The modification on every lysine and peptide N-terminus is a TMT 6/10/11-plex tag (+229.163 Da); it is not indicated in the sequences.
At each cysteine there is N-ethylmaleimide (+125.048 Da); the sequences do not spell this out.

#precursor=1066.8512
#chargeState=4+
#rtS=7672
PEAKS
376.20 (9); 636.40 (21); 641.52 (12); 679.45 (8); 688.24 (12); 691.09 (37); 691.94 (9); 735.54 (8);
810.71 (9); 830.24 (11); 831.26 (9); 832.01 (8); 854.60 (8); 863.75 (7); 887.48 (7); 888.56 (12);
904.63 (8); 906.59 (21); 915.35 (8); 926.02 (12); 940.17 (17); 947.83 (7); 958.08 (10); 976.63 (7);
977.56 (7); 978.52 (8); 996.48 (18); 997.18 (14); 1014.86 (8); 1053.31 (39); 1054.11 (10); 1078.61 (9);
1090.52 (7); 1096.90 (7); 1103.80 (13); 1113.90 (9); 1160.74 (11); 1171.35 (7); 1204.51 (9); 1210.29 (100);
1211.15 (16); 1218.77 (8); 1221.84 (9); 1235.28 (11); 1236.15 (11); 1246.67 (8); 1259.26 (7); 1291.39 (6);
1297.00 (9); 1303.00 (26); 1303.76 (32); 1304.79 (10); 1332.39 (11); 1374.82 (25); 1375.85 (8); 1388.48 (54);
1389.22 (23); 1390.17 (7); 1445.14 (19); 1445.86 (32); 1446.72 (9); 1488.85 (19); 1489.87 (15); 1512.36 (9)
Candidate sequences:
1. FAAEEFKVPAATSAIITNDGIGINPAQTAGNVFLK picked at isotope +1	80%
Precursor neutral mass: 4263.376 Da (M+1 peak)
Peak assignments: 376.20: y1 | 636.40: y3 | 735.54: y4 | 906.59: y6 | 977.56: y7 | 1078.61: y8 | 1374.82: y11 | 688.24: y11++ | 1488.85: y12 | 830.24: y14++ | 915.35: y16++ | 641.52: b7++ | 691.09: b8++ | 810.71: b11++ | 904.63: b13++ | 940.17: b14++ | 996.48: b15++ | 1053.31: b16++ | 1103.80: b17++ | 1160.74: b18++ | 1246.67: b20++ | 1388.48: b23++ | 1445.14: b24++ | 888.56: y6-H2O | 1375.85: y11 iso1 | 1489.87: y12 iso1

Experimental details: Sample species: Mus musculus. The digestion used trypsin. Acquired on LTQ Orbitrap Velos with CID. Fragment tolerance: 0.5 m/z.